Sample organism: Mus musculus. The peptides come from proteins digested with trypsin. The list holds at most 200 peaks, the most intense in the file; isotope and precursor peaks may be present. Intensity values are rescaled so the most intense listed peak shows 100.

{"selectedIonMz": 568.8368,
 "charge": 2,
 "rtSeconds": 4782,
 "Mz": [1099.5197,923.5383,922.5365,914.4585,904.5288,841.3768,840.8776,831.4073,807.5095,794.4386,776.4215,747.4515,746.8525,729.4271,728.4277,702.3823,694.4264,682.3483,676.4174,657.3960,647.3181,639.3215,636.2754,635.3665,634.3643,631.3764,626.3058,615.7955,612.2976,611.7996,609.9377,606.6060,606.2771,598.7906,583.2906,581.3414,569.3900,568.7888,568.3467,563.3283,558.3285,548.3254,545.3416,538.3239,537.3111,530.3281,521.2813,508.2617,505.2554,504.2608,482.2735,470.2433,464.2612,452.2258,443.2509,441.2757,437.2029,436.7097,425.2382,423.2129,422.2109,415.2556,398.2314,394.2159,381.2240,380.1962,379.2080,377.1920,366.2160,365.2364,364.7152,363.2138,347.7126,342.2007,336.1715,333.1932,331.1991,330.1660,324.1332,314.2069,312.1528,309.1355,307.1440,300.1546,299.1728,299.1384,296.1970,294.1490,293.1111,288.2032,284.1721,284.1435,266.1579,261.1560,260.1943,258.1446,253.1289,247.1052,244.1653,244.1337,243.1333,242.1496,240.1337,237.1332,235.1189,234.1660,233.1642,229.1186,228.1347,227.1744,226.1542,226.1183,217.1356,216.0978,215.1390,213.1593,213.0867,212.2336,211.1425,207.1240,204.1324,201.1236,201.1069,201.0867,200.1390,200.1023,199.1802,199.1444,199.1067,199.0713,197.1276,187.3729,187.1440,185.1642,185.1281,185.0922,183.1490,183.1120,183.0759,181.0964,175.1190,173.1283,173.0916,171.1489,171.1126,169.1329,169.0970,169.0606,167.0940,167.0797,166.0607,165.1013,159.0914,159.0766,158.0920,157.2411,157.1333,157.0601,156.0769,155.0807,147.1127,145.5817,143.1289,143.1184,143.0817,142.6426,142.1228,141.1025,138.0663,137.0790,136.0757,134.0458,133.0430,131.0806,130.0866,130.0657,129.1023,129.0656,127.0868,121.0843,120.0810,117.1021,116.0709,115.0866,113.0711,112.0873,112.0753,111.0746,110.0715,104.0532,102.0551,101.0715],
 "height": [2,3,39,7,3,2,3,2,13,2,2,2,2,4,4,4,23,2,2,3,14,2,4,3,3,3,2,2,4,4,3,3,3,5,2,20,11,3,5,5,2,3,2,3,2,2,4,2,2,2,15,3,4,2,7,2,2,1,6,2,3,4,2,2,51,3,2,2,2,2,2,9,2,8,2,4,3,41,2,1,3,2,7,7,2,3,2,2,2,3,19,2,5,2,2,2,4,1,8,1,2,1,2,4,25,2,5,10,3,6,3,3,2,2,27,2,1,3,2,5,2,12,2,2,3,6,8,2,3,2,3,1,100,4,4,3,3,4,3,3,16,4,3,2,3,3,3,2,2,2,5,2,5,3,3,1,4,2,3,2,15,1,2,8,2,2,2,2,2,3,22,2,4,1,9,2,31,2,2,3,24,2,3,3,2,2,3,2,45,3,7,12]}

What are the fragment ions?
y1 at 147.11 | y2 at 284.17 | y3 at 381.22 | y4 at 482.27 | y5 at 581.34 | y6 at 694.43 | y6^2+ at 347.71 | y7 at 807.51 | y8 at 922.54 | b2 at 215.14 | b3 at 330.17 | b4 at 443.25 | y1-H2O at 129.10 | y1-NH3 at 130.09 | y3-H2O at 363.21 | y4-H2O at 464.26 | y5-H2O at 563.33 | y6-H2O at 676.42 | y8-H2O at 904.53 | b2-H2O at 197.13 | b3-H2O at 312.15 | b4-H2O at 425.24 | b5-H2O at 538.32 | a2 at 187.14 | a4 at 415.26 | int TP-CO at 171.11 | int VT-CO at 173.13 | int TP-H2O at 181.10 | int VT-H2O at 183.11 | int LV-CO at 185.16 | int TP at 199.11 | int LL-CO at 199.18 | int VT at 201.12 | int PH-CO at 207.12 | int LV at 213.16 | int LL at 227.17 | int LD at 229.12 | int PH at 235.12 | int LVT-H2O at 296.20 | int LVT at 314.21 | int LDL at 342.20 | H immonium at 110.07 | H immonium 13C at 111.07 | y8 13C at 923.54

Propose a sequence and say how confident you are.
TLDLLVTPHK
Probability: 0.99

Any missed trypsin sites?
It has none.

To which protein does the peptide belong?
Voltage-dependent P/Q-type calcium channel subunit alpha-1A (Cacna1a, P97445), residues 1889 to 1898.